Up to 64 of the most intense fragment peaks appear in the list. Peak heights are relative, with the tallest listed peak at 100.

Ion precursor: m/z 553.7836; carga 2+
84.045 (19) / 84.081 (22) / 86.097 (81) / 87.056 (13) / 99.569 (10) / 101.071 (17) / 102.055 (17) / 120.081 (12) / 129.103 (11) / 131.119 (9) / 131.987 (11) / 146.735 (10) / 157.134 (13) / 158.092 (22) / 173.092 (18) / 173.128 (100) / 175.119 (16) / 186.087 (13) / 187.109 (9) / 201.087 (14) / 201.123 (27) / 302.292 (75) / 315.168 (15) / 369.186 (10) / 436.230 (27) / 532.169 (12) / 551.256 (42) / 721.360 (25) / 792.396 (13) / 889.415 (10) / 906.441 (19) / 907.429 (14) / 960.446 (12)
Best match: TVNAGIN[+0.9840]GFGR
Estimated confidence: 99%
Bond coverage: 6 of 10 | Measured neutral mass: 1105.553 Da | Order not shown by the fragments: T1-V2, G5-I6, G8-G10
Fragment ions: y(1) 175.119, y(4) 436.230, y(5) 551.256, y(7) 721.360, y(8) 792.396, y(9) 906.441, b(2) 201.123, b(3) 315.168, y(1)-NH3 158.092, y(9)-NH3 889.415, a(2) 173.128, internal-NA 186.087, Imm-L/I 86.097, Imm-N 87.056, Imm-F 120.081

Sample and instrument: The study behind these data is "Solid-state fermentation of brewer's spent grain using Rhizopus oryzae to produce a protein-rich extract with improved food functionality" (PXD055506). Species in the dataset: Hordeum vulgare and Rhizopus arrhizus. Experimental condition: treatment: solid-state fermentation with Rhizopus oryzae; material: brewer's spent grain. The peptides come from proteins digested with trypsin. MS/MS on Q Exactive HF, fragmentation by HCD.